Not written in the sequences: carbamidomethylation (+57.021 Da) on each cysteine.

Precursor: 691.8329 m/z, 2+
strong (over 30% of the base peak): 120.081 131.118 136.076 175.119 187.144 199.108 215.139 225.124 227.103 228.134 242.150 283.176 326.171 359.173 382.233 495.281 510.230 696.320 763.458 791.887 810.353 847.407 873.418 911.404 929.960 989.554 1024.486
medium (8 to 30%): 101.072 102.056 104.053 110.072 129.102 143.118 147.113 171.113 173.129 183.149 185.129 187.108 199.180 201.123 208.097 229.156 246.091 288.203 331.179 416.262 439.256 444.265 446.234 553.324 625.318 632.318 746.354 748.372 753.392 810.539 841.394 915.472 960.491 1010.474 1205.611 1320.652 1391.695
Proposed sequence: LGGMLTNWSTM(ox)R
How sure: confident
Mods: oxidation on M11
Monoisotopic mass: 1381.6482 Da
Share of listed intensity explained: 31%
Backbone bonds with an ion: 8 of 11
Precursor neutral mass: 1381.651 Da
Stretches of unproven order: L1-G2, S9-M11
Marked peaks: 175.119 [y(1)] | 510.230 [y(4)] | 696.320 [y(5)] | 810.353 [y(6)] | 911.404 [y(7)] | 1024.486 [y(8)] | 171.113 [b(2)] | 228.134 [b(3)] | 359.173 [b(4)] | 873.418 [b(8)] | 446.234 [y(4)-CH4SO] | 632.318 [y(5)-CH4SO] | 746.354 [y(6)-CH4SO] | 847.407 [y(7)-CH4SO] | 960.491 [y(8)-CH4SO] | 143.118 [a(2)] | 331.179 [a(4)] | 246.091 [internal GGM] | 104.053 [imm M]

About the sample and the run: Conditions of this sample: organism: Synechococcus; treatment: cyanophage infection. Proteins were digested with trypsin. For these measurements the instrument was Q Exactive and fragmentation was done by HCD.